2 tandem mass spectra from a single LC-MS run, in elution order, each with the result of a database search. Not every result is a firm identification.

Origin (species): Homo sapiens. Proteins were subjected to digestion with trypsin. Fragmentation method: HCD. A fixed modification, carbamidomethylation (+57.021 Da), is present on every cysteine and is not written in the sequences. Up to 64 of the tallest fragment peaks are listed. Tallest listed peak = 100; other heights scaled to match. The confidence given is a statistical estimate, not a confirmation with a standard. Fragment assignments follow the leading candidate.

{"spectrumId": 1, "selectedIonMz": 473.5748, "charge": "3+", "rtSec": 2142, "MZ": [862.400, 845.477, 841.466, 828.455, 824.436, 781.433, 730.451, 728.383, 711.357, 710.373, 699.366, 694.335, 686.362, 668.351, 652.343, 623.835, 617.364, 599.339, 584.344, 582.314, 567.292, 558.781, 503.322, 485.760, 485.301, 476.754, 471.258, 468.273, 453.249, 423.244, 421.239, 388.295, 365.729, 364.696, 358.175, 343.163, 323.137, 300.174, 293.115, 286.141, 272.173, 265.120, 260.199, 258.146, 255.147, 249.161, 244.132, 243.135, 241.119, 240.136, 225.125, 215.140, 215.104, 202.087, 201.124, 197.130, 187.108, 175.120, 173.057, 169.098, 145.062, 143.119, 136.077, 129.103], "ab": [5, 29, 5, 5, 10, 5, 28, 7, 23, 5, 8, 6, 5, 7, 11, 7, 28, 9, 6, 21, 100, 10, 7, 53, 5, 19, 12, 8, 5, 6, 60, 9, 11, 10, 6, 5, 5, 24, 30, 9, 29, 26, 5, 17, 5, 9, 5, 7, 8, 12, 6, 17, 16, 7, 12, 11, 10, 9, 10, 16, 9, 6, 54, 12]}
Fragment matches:
- 175.120: y1
- 272.173: y2
- 485.301: y4
- 599.339: y5
- 300.174: y5++
- 728.383: y6
- 364.696: y6++
- 841.466: y7
- 421.239: y7++
- 485.760: y8++
- 567.292: y9++
- 623.835: y10++
- 652.343: y11++
- 173.057: b2
- 286.141: b3
- 255.147: y2-NH3
- 468.273: y4-NH3
- 582.314: y5-NH3
- 710.373: y6-H2O
- 711.357: y6-NH3
- 824.436: y7-NH3
- 476.754: y8-H2O++
- 558.781: y9-NH3++
- 145.062: a2
- 258.146: a3
- 215.140: EI-CO internal
- 225.125: EI-H2O internal
- 243.135: EI internal
- 265.120: YE-CO internal
- 293.115: YE internal
- 136.077: immonium Y
Best candidate: N(+0.98)GLYEIENGRPR
Chance of being right: 0.99
Also possible: none close
PTMs: deamidation on N1

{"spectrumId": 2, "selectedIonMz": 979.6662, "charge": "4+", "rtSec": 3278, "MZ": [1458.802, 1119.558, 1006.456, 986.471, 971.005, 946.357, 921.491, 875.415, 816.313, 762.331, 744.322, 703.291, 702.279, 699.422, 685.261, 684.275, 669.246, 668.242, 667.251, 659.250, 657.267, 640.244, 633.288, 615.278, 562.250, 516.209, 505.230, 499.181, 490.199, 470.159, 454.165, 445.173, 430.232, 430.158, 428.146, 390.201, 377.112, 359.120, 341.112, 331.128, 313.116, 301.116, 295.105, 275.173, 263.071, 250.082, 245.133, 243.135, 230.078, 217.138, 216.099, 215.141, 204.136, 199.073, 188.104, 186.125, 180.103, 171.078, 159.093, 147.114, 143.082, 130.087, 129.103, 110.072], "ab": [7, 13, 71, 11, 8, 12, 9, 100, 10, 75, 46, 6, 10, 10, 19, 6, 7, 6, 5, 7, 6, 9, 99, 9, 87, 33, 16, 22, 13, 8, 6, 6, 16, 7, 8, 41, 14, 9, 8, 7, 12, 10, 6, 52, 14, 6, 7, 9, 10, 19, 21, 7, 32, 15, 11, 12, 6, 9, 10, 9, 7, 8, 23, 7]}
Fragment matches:
- 147.114: y1
- 204.136: y2
- 275.173: y3
- 390.201: y4
- 505.230: y5
- 562.250: y6
- 633.288: y7
- 762.331: y8
- 875.415: y9
- 1006.456: y10
- 216.099: b2
- 331.128: b3
- 445.173: b4
- 516.209: b5
- 129.103: y1-H2O
- 130.087: y1-NH3
- 186.125: y2-H2O
- 615.278: y7-H2O
- 744.322: y8-H2O
- 199.073: b2-NH3
- 313.116: b3-H2O
- 428.146: b4-NH3
- 499.181: b5-NH3
- 684.275: b6-H2O
- 685.261: b6-NH3
- 188.104: a2
- 215.141: EI-CO internal
- 217.138: LM-CO internal
- 230.078: DN internal
- 243.135: EI internal
- 245.133: LM internal
- 263.071: M(+15.99)D internal
- 301.116: DNA internal
- 359.120: AGDD internal
- 377.112: M(+15.99)DN internal
- 490.199: IM(+15.99)DN internal
- 110.072: immonium H
- 159.093: immonium W
Best candidate: NTDNAWMETEAVNYHDETGEIM(+15.99)DNLMLEAGDDAGK
Chance of being right: 0.60
Also possible: NTDNAWM(+15.99)ETEAVNYHDETGEIMDNLMLEAGDDAGK 0.25
Positional isomers that this scan does not fully resolve.